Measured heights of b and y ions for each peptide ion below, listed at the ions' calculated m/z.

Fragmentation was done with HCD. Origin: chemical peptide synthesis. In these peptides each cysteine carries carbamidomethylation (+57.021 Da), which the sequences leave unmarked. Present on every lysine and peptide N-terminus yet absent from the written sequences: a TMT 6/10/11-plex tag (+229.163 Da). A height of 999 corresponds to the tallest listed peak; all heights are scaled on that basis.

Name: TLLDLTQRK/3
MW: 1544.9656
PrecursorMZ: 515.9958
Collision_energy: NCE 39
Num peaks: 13
330.721 34 y3++
331.218 102 b1
376.276 152 y1
381.245 17 y4++
437.787 999 y5++
444.302 119 b2
495.301 34 y6++
551.843 34 y7++
557.386 68 b3
585.856 34 b8++
608.385 68 y8++
672.413 491 b4
785.497 51 b5

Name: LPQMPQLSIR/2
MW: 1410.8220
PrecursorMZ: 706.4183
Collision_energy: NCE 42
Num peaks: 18
175.119 500 y1
288.203 70 y2
343.254 999 b1
357.219 40 y6++
375.235 80 y3
440.307 40 b2
488.319 70 y4
535.295 20 y9++
568.366 370 b3
616.378 20 y5
699.406 360 b4
713.430 380 y6
844.471 150 y7
924.517 80 b6
972.530 70 y8
1037.602 10 b7
1069.582 869 y9
1124.634 20 b8

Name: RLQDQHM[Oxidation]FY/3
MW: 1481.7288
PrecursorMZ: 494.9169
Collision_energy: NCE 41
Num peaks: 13
182.081 60 y1
193.639 10 b1++
314.211 30 b3++
329.150 20 y2
371.724 999 b4++
386.271 30 b1
435.753 729 b5++
499.355 50 b2
504.283 330 b6++
627.414 20 b3
742.441 330 b4
870.500 310 b5
1007.558 10 b6